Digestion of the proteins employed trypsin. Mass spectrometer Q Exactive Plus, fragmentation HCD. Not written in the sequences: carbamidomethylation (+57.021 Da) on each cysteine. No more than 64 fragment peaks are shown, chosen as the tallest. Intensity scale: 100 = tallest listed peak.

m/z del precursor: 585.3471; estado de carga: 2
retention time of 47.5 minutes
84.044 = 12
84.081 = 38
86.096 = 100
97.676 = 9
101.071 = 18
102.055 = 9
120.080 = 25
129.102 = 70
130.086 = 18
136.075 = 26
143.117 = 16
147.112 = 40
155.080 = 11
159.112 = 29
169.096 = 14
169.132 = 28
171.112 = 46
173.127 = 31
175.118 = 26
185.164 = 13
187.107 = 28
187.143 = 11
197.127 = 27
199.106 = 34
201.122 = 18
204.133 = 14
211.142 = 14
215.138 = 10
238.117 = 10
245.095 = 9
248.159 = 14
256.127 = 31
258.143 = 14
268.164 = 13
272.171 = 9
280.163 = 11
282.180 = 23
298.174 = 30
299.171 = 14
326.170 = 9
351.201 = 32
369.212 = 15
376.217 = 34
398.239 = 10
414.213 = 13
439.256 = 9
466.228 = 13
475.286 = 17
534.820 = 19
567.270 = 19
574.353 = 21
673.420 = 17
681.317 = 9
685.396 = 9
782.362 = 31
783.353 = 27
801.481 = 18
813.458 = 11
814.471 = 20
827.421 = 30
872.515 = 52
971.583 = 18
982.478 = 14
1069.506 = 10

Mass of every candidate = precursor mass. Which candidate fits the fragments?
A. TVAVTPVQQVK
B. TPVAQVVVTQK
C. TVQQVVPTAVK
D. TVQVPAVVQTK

Candidate B. Matched b and y ions stand at 3 for A, 12 for B, 3 for C and 7 for D.

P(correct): 99%
Matched peaks: {"84.044": "immonium Q-NH3", "84.081": "immonium K-NH3", "101.071": "immonium Q", "129.102": "y1-H2O", "130.086": "y1-NH3", "147.112": "y1", "171.112": "a2", "199.106": "b2", "258.143": "y2-NH3", "268.164": "internal PVA", "280.163": "b3-H2O", "298.174": "b3", "299.171": "internal VAQ", "351.201": "b4-H2O", "369.212": "b4", "376.217": "y3", "398.239": "internal VAQV", "475.286": "y4", "534.820": "y10 2+", "574.353": "y5", "673.420": "y6", "801.481": "y7", "872.515": "y8", "971.583": "y9"}